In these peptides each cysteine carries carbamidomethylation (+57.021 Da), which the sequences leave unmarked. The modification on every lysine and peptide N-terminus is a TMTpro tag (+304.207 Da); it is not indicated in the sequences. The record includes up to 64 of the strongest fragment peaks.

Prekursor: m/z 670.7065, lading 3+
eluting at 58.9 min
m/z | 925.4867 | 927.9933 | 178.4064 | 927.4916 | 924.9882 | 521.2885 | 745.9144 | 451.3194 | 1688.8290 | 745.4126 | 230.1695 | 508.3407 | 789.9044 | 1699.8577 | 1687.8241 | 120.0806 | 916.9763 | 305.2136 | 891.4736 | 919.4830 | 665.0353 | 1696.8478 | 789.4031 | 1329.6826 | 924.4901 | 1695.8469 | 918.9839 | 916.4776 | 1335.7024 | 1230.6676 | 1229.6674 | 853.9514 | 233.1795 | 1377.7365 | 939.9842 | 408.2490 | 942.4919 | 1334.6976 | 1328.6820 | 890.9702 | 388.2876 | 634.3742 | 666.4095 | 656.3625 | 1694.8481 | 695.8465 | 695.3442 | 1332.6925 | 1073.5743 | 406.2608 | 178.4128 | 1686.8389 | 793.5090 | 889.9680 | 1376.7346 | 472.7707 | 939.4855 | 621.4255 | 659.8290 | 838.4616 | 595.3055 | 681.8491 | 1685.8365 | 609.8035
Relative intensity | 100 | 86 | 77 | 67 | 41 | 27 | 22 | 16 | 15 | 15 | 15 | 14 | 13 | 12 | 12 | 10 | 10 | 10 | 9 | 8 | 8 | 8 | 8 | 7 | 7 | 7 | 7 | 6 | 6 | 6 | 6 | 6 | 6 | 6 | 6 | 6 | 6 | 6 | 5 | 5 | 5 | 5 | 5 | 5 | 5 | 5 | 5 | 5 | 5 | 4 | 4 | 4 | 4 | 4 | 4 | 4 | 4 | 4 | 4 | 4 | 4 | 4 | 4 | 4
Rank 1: TDIFGVEETAIGK plus a sodium ion in place of a proton (+21.982 Da), site not determined
Chance of being right: 90%
Organism: Homo sapiens | Measured neutral mass: 2009.098 Da
Labelled peaks: 120.0806 -> imm(F) | 305.2136 -> whole tag | 406.2608 -> b1 | 451.3194 -> y1 | 472.7707 -> y6^2 | 508.3407 -> y2 | 521.2885 -> b2 | 621.4255 -> y3 | 634.3742 -> b3 | 665.0353 -> precursor-NH3^3 | 745.4126 -> y11^2 | 745.9144 -> y11^2 M+1 | 793.5090 -> y5 | 838.4616 -> b5 | 1073.5743 -> y7 | 1229.6674 -> y9 | 1230.6676 -> y9 M+1 | 1376.7346 -> y10 | 1377.7365 -> y10 M+1

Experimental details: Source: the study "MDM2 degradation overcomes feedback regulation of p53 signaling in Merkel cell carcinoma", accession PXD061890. The sample is from Homo sapiens. Peptides were generated by digestion with trypsin. Data were collected with HCD fragmentation on Orbitrap Fusion Lumos.